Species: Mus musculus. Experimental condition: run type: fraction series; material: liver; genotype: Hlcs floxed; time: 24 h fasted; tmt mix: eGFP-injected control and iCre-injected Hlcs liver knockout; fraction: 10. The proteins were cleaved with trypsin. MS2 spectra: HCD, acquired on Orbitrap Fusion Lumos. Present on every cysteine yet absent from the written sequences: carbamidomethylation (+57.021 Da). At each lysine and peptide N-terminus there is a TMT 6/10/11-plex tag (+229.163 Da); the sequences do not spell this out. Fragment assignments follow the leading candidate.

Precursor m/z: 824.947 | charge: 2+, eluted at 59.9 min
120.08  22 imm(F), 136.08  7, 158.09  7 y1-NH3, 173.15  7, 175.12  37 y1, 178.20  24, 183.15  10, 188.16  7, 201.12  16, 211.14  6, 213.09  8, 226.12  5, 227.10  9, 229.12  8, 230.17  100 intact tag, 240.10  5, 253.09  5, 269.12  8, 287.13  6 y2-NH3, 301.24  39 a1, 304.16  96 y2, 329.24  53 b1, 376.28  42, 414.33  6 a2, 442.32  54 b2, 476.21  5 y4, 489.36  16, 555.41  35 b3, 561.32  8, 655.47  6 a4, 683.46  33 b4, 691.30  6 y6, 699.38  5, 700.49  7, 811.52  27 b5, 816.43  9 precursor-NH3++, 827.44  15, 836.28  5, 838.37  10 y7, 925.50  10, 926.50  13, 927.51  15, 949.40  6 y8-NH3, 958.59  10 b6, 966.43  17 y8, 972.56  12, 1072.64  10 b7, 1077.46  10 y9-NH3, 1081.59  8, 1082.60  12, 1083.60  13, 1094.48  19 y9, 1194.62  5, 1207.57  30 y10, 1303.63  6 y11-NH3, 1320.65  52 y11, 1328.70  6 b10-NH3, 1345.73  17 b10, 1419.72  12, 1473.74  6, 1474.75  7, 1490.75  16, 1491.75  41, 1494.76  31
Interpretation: VLLQQFNTGDER
Posterior probability: 99%
Theoretical neutral mass: 1647.8783 Da
Intensity explained: 64%
Bonds covered: 10 of 11
Species: Mus musculus
Stretches of unproven order: G9-D10